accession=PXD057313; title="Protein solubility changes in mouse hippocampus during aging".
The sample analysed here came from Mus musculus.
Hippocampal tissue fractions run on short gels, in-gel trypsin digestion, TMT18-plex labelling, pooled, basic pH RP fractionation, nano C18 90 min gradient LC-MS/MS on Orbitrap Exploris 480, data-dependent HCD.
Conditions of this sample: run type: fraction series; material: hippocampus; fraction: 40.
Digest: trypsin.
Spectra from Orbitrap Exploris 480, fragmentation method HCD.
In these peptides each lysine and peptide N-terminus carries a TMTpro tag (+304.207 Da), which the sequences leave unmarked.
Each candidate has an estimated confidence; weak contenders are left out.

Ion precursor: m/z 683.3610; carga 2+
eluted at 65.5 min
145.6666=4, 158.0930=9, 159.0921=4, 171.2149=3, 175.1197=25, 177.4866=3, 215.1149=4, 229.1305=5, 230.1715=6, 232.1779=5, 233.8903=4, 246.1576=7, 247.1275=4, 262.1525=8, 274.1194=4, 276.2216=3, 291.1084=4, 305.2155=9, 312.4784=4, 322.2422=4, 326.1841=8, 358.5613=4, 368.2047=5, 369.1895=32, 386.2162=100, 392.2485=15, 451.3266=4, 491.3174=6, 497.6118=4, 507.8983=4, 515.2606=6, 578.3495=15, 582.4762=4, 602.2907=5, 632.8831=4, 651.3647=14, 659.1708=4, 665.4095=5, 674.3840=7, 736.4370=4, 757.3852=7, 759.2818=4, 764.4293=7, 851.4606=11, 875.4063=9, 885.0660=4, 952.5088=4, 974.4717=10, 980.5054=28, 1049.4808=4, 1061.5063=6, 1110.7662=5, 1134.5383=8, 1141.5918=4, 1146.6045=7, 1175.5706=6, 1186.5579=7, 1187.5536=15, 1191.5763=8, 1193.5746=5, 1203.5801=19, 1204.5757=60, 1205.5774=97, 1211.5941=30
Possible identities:
- SVSWSEPGGR, 0.99
Modified residues: only the fixed ones; Formula: C53[13C]7H93N15[15N]2O19; Matched intensity: 42%; Order not fixed by the main ion series: P7-G9
Fragment ions:
145.6666=4 <?>, 158.0930=9 <y1-NH3>, 159.0921=4 <imm. W>, 171.2149=3 <?>, 175.1197=25 <y1>, 177.4866=3 <?>, 215.1149=4 <y2-NH3>, 229.1305=5 <?>, 230.1715=6 <?>, 232.1779=5 <?>, 233.8903=4 <?>, 246.1576=7 <?>, 247.1275=4 <?>, 262.1525=8 <?>, 274.1194=4 <?>, 276.2216=3 <?>, 291.1084=4 <?>, 305.2155=9 <intact tag>, 312.4784=4 <?>, 322.2422=4 <?>, 326.1841=8 <?>, 358.5613=4 <?>, 368.2047=5 <y4-H2O>, 369.1895=32 <y4-NH3>, 386.2162=100 <y4>, 392.2485=15 <b1>, 451.3266=4 <?>, 491.3174=6 <b2>, 497.6118=4 <?>, 507.8983=4 <?>, 515.2606=6 <y5>, 578.3495=15 <b3>, 582.4762=4 <?>, 602.2907=5 <y6>, 632.8831=4 <?>, 651.3647=14 <?>, 659.1708=4 <?>, 665.4095=5 <?>, 674.3840=7 <?>, 736.4370=4 <a4>, 757.3852=7 <?>, 759.2818=4 <?>, 764.4293=7 <b4>, 851.4606=11 <b5>, 875.4063=9 <y8>, 885.0660=4 <?>, 952.5088=4 <a6>, 974.4717=10 <y9>, 980.5054=28 <b6>, 1049.4808=4 <?>, 1061.5063=6 <?>, 1110.7662=5 <?>, 1134.5383=8 <?>, 1141.5918=4 <?>, 1146.6045=7 <?>, 1175.5706=6 <?>, 1186.5579=7 <?>, 1187.5536=15 <?>, 1191.5763=8 <?>, 1193.5746=5 <?>, 1203.5801=19 <?>, 1204.5757=60 <?>, 1205.5774=97 <?>, 1211.5941=30 <?>